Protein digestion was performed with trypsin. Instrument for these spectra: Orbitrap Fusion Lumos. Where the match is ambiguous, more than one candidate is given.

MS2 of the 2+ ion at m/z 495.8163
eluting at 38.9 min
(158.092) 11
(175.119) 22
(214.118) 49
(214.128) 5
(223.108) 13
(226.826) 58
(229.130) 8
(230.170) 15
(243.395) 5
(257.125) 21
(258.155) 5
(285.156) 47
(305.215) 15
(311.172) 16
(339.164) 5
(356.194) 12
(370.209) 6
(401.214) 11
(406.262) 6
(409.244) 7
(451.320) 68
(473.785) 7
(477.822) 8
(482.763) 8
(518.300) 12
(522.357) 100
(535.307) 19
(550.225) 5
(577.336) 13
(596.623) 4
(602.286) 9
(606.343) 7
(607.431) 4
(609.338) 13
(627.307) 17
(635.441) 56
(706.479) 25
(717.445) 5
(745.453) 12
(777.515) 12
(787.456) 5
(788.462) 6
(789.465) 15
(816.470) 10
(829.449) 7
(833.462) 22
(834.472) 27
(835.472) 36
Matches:
  VNAALAK[TMTpro] (very strong, 98%)
Modifications: a TMTpro tag on K7
Matched intensity: 48%
Backbone bonds with an ion: 5 of 6
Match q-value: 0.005
Order not shown by the fragments: V1-N2
Assigned peaks: y1 +K[TMTpro] = 451.320, y2 +A = 522.357, y3 +L = 635.441, y4 +A = 706.479, y5 +A = 777.515, b2 +VN = 214.118, b3 +A = 285.156, b4 +A = 356.194, b4-NH3 = 339.164, internal NAA = 257.125, internal NAAL = 370.209, tag ion = 305.215